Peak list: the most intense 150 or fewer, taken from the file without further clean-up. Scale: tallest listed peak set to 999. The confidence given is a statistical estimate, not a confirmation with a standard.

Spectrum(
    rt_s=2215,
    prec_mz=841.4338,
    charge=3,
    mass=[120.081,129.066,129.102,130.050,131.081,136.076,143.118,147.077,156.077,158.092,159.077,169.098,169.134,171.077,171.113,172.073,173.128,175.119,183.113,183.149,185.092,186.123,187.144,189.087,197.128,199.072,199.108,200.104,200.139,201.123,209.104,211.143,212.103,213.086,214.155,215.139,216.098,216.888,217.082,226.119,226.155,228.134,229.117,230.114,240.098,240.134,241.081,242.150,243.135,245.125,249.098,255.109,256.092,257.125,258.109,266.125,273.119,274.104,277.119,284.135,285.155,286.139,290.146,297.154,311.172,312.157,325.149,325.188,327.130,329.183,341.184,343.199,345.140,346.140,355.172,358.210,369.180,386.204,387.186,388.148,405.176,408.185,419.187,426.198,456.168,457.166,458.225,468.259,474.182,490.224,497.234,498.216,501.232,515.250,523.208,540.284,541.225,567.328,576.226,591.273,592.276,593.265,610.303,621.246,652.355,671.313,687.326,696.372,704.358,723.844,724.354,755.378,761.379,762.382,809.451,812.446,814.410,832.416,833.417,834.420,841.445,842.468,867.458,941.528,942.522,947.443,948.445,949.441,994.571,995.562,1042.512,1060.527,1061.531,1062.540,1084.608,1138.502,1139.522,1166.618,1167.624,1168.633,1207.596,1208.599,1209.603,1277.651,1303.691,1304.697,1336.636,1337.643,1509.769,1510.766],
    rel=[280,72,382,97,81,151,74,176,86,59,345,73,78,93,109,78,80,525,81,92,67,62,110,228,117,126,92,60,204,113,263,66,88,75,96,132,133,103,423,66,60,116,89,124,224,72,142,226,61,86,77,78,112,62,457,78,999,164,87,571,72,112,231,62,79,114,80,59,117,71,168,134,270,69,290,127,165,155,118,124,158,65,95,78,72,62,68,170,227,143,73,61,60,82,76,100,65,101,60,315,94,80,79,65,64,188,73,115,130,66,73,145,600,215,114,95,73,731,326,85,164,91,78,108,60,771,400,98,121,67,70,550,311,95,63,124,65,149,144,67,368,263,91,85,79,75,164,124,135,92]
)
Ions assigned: 147.077 -> y1 +Q, 284.135 -> y2 +H, 355.172 -> y3 +A, 468.259 -> y4 +I, 567.328 -> y5 +V, 696.372 -> y6 +E, 809.451 -> y7 +I, 994.571 -> y9 +GK, 1166.618 -> y11 +GD, 1509.769 -> y14 +SQQ, 755.378 -> y14++, 159.077 -> b2 +TG, 273.119 -> b3 +N, 386.204 -> b4 +L, 129.066 -> y1-H2O, 130.050 -> y1-NH3, 266.125 -> y2-H2O, 226.119 -> y4-NH3++, 1277.651 -> y12-NH3, 1060.527 -> y20-NH3++, 255.109 -> b3-H2O, 256.092 -> b3-NH3, 369.180 -> b4-NH3, 426.198 -> b5-NH3, 541.225 -> b6-NH3, 131.081 -> a2, 245.125 -> a3, 358.210 -> a4, 274.104 -> int GDT, 285.155 -> int GNL, 286.139 -> int LGD, 311.172 -> int QIS-H2O, 325.188 -> int TIQ-H2O, 329.183 -> int QIS, 343.199 -> int TIQ, 387.186 -> int LGDT, 458.225 -> int DTIQ, 1167.624 -> y11 M+1, 1168.633 -> y11 M+2, 1510.766 -> y14 M+1
Candidates, best first: {"TGNLGDTIQISQQGDGKIEVIAHQ": "near certain, 99%"}
PTMs: none | Chemical formula: C106H176N32O39 | Calculated monoisotopic mass: 2521.2772 Da | Precursor mass error: +0.9 ppm | Matched intensity: 29% | Bond coverage: 13 of 23 | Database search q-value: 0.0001 | Observed mass: 2521.280 Da | Termini: one end was not made by the enzyme | Order not fixed by the main ion series: T1-G2, G5-I10, S11-Q13, G14-D15, G16-K17

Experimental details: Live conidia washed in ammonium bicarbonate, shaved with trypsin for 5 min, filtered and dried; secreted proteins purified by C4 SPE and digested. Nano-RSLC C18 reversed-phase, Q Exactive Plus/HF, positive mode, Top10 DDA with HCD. Sample conditions: organism: Alternaria alternata; material: resting conidia. Digest: trypsin.